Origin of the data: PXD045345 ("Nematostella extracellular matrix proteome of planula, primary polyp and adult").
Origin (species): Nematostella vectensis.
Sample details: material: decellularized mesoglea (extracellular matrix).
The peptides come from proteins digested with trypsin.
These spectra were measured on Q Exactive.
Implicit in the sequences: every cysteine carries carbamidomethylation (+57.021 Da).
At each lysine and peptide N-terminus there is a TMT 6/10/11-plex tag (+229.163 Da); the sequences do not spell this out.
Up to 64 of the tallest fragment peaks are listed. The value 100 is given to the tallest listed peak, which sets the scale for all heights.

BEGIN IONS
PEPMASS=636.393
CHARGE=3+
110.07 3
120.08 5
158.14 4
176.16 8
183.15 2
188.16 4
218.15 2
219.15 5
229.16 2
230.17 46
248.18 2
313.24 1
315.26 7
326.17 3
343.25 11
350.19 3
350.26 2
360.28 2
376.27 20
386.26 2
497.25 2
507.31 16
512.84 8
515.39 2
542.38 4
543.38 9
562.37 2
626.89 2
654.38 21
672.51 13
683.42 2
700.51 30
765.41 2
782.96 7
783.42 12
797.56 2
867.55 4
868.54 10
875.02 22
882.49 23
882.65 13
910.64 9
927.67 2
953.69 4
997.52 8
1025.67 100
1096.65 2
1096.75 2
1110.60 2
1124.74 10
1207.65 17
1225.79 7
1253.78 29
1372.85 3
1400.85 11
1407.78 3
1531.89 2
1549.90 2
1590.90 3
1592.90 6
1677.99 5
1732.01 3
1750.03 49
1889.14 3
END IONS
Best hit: LKPIDVEFMK
Estimated confidence: firm, 99%
Calculated mass: 1906.1570 Da; Share of listed intensity explained: 70%; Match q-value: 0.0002
Assigned peaks: 376.27 = y1 +K, 507.31 = y2 +M, 654.38 = y3 +F, 783.42 = y4 +E, 882.49 = y5 +V, 997.52 = y6 +D, 1110.60 = y7 +I, 1207.65 = y8 +P, 782.96 = y9++ +K, 343.25 = b1 +L, 700.51 = b2 +K, 797.56 = b3 +P, 910.64 = b4 +I, 1025.67 = b5 +D, 1124.74 = b6 +V, 1253.78 = b7 +E, 1400.85 = b8 +F, 1531.89 = b9 +M, 765.41 = y4-H2O, 315.26 = a1, 672.51 = a2, 882.65 = a4, 1096.75 = a6, 1225.79 = a7, 1372.85 = a8, 326.17 = PID internal, 683.42 = KPID internal, 120.08 = imm F, 230.17 = tag ion